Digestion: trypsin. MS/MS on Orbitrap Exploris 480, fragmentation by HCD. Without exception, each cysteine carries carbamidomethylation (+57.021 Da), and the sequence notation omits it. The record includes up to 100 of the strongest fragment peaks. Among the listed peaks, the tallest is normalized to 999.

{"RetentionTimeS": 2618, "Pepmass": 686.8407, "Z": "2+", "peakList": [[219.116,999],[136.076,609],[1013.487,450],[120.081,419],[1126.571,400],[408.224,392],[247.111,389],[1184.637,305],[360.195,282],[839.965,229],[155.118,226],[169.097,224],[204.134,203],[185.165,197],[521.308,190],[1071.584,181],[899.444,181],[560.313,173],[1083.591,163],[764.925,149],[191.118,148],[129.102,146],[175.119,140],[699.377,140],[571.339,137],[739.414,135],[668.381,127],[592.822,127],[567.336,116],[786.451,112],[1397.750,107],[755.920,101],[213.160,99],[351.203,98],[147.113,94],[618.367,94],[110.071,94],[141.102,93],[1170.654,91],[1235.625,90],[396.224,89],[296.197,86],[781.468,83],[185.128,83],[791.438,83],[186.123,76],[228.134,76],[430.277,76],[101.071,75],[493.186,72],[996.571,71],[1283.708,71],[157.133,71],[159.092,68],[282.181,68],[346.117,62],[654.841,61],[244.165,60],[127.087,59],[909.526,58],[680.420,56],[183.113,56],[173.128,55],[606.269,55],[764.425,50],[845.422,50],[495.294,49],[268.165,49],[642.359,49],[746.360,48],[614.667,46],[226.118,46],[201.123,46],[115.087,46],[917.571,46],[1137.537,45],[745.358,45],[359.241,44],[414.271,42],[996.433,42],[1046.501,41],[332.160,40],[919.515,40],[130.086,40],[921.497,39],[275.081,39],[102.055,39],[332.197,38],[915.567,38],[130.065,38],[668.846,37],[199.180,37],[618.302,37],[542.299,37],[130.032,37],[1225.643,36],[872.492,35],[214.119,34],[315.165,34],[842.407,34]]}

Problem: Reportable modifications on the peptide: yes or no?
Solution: Yes, it has oxidation on M1.

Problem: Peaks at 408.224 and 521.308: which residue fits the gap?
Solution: For a gap of 113.084, the match is leucine or isoleucine (L/I), with residue mass 113.084.

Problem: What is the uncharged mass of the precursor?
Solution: Take the m/z, subtract 1.00728, multiply what remains by 2, and you get 1371.667 Da.

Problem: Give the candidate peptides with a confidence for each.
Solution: M[+15.9949]VINCAFIGFGK [0.99]

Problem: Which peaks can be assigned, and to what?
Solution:
ion	m/z
imm(F)	120.081
y1-H2O	129.102
y1-NH3	130.086
y1	147.113
b2-CH4SO	183.113
y2-H2O	186.123
y2	204.134
a2	219.116
b2	247.111
b3-CH4SO	296.197
a3	332.197
NCA internal	346.117
y3	351.203
b3	360.195
y4	408.224
NCAF internal	493.186
y5	521.308
p-CH4SO++	654.841
y6	668.381
y7	739.414
y8	899.444
y9	1013.487
y10	1126.571
y11	1225.643
Likely also present: FAYPAINVTSSQTLHAALR, 3+, precursor 687.37. Ions: y1 175.119, y3 359.241, y4 430.277, y5 567.336, y6 680.420, y7 781.468, y8 909.526, y10 1083.591, y11 1184.637, y12 1283.708, y13 1397.750